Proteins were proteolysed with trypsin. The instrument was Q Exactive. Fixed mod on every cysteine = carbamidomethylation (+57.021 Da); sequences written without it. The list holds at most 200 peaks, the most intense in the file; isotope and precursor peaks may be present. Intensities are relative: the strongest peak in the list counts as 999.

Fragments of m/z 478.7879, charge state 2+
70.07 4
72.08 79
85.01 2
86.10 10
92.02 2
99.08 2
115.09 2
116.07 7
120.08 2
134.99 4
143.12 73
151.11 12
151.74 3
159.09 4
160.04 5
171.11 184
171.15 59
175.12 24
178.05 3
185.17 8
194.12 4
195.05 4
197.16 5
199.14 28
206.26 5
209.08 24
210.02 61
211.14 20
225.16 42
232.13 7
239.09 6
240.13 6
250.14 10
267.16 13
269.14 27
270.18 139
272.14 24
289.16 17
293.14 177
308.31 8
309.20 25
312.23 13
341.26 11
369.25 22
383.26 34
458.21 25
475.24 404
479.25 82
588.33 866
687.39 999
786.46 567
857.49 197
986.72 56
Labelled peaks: 72.08 (immonium V) | 86.10 (immonium L/I) | 143.12 (a2) | 159.09 (immonium W) | 171.11 (b2) | 171.15 (internal VV-CO) | 175.12 (y1) | 199.14 (internal VV) | 270.18 (b3) | 272.14 (y2-NH3) | 289.16 (y2) | 312.23 (internal VVL) | 341.26 (a4) | 369.25 (b4) | 383.26 (internal AVVL) | 458.21 (y3-NH3) | 475.24 (y3) | 588.33 (y4) | 687.39 (y5) | 786.46 (y6) | 857.49 (y7)
Hits:
1. VAVVLWNR	very high, 99%
Mods: none; Calculated monoisotopic mass: 955.5603 Da; Precursor mass error: +1.0 ppm; Matched intensity: 86%; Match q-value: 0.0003; Order taken from the database: none